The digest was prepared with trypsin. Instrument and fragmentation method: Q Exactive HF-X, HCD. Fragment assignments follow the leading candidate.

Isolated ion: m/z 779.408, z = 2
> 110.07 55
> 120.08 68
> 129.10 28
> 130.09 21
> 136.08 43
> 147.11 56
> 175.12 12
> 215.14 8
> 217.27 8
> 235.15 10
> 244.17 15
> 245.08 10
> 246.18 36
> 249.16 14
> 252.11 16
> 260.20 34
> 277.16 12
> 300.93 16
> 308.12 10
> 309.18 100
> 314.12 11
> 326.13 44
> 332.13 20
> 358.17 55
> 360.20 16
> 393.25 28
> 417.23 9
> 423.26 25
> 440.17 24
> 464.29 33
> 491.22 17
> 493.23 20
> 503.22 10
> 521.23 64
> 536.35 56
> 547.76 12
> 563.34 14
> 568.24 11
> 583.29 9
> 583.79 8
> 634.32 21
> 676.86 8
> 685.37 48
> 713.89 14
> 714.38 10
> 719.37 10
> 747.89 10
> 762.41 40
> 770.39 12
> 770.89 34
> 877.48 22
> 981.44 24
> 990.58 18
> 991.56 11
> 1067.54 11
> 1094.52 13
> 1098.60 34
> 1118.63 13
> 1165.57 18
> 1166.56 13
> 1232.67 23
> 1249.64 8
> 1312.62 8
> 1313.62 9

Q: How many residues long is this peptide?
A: 14 amino acid residues.

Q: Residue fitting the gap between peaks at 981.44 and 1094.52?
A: Observed 113.08, residue mass 113.08, matched to leucine or isoleucine (L/I).

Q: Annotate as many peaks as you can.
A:
147.11	y1 +K
246.18	y2 +V
393.25	y3 +F
464.29	y4 +A
877.48	y8
1118.63	y10 +QL
1232.67	y11 +N
685.37	y12^2 +H
713.89	y13^2 +G
326.13	b3 +MGH
440.17	b4 +N
568.24	b5 +Q
981.44	b9
491.22	b9^2
1094.52	b10 +I
547.76	b10^2
1312.62	b12 +AF
129.10	y1-18
130.09	y1-17
676.86	y12-17^2
308.12	b3-18
770.39	precursor-18^2
770.89	precursor-17^2
252.11	int. HN
110.07	H immonium
120.08	F immonium
1313.62	b12 M+1

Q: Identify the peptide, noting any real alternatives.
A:
1. MGHNQLDNAIAFVK (confidence 99%)

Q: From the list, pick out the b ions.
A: b3, b4, b5, b9, b10 and b12.